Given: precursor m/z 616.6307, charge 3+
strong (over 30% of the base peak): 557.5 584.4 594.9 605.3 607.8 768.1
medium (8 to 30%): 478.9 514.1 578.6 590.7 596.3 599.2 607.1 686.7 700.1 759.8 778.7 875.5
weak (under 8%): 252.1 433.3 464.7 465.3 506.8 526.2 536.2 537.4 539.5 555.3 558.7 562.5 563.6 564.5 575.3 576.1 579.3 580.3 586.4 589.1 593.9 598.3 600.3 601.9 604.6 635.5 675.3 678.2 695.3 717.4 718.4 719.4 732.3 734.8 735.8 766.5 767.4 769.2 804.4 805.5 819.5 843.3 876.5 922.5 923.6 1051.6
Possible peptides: {"QK(+57.02)YEETHAELEASQK": "toss-up, 40%", "(+57.02)-QKYEETHAELEASQK": "long shot, 30%"}
Localization is not certain.
Neutral mass: 1846.870 Da
Peak assignments (top candidate): 433.3: y(4); 514.1: b(8)-H2O++ or b(8)-NH3++; 557.5: y(10)++; 578.6: b(9)-H2O++; 675.3: y(6); 686.7: y(12)++; 717.4: b(5)-H2O; 718.4: b(5)-NH3; 719.4: b(5)-NH3 M+1; 768.1: y(13)++; 778.7: b(13)-H2O++; 804.4: y(7); 805.5: y(7) M+1; 875.5: y(8); 876.5: y(8) M+1

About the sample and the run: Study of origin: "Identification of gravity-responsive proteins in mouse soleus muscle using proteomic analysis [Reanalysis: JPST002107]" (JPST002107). The sample originates from Mus musculus. The proteins were cleaved with trypsin. Fragmentation was carried out by CID, with LTQ Orbitrap Elite as the instrument. The fragment scans are low resolution (about ±0.5 m/z).